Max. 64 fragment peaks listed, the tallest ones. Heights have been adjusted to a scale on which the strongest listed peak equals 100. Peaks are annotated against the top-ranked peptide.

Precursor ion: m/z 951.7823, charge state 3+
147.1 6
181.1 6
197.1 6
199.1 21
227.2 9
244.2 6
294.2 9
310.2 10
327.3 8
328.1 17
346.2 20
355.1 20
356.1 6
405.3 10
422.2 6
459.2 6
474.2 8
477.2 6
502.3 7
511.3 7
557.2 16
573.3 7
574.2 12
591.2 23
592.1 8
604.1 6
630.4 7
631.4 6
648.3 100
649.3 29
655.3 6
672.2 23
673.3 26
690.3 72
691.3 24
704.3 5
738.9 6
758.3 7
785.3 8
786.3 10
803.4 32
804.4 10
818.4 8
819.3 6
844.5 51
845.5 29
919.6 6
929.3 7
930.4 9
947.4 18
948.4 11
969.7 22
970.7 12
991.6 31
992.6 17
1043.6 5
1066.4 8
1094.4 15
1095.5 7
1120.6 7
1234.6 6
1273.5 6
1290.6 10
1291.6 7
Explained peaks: 147.1 -> y1 +K | 294.2 -> y2 +F | 422.2 -> y3 +Q | 648.3 -> y5 +PE | 844.5 -> y7 +PV | 991.6 -> y8 +F | 1120.6 -> y9 +E | 1234.6 -> y10 +N | 969.7 -> y17^2+ | 346.2 -> b3 +(ac)-SSE | 477.2 -> b4 +M | 591.2 -> b5 +N | 690.3 -> b6 +V | 803.4 -> b7 +L | 405.3 -> y3-17 | 630.4 -> y5-18 | 199.1 -> b2-18 | 328.1 -> b3-18 | 459.2 -> b4-18 | 573.3 -> b5-18 | 574.2 -> b5-17 | 672.2 -> b6-18 | 673.3 -> b6-17 | 785.3 -> b7-18 | 786.3 -> b7-17 | 1094.4 -> b20-18^2+ | 592.1 -> b5 M+1 | 649.3 -> y5 M+1 | 691.3 -> b6 M+1 | 804.4 -> b7 M+1 | 845.5 -> y7 M+1 | 992.6 -> y8 M+1
Possible sequences:
- (ac)-SSEMNVLIPTEGGDFNEFPVPEQFK	highly likely
Backbone bonds with an ion: 14 of 24; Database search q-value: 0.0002; Precursor neutral mass: 2852.325 Da; Residues the ladder does not order: S1-E3, P9-F15, P19-V20, P21-E22

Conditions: Species in the dataset: Homo sapiens and Mus musculus. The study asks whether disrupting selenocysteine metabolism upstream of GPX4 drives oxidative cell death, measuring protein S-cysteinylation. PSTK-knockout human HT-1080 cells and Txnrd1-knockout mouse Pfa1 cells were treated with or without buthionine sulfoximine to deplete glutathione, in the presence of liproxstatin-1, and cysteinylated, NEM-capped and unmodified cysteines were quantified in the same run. Conditions of this sample: extract: in-gel tryptic digest. Digestion: trypsin. Setup: Orbitrap Fusion Lumos, HCD. Fragments were measured at unit resolution, so match them within 0.5 m/z.